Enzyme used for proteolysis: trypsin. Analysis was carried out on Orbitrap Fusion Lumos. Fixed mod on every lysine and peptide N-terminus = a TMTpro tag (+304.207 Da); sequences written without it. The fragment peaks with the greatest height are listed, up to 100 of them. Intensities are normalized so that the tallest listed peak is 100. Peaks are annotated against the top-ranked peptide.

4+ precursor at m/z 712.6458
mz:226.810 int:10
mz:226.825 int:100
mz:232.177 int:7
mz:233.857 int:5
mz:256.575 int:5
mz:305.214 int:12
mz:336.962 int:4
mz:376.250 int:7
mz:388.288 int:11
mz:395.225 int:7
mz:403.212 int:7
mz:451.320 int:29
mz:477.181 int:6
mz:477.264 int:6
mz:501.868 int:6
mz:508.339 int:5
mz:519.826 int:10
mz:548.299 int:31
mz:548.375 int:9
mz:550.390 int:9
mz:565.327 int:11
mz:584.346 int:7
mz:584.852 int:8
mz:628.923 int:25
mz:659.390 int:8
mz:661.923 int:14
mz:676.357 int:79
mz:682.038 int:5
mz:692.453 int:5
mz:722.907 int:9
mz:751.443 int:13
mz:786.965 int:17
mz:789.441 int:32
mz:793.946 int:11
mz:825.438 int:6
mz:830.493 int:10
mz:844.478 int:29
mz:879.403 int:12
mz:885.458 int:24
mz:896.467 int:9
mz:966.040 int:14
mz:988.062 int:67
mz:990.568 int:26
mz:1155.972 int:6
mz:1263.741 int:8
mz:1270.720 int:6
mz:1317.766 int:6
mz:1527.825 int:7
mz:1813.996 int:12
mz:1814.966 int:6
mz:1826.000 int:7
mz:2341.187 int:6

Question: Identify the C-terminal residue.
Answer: Arginine, R.

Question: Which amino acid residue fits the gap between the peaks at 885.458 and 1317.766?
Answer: Here the gap is 432.308, a match for lysine (K) with a TMTpro tag with its residue mass of 432.302.

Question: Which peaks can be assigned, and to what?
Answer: 676.357 (b4+), 789.441 (b5+), 548.299 (b3+), 844.478 (y13++), 885.458 (y8+), 786.965 (y12++), 966.040 (y16++), 751.443 (y11++), 305.214 (cleaved tag), 659.390 (y9++), 376.250 (b1+), 403.212 (y3+), 1317.766 (y9+)

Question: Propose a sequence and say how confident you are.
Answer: AGDQIQSGVDAAIKPGNTLPMR
Confidence in the match: 99%

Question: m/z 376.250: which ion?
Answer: Ion: b1+. m/z: 376.250. Corresponds to the first residue (A), charge 1+.

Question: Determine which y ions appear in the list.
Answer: y3, y8, y9, y11, y12, y13 and y16.

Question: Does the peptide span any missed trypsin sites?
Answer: Missed cleavages: none.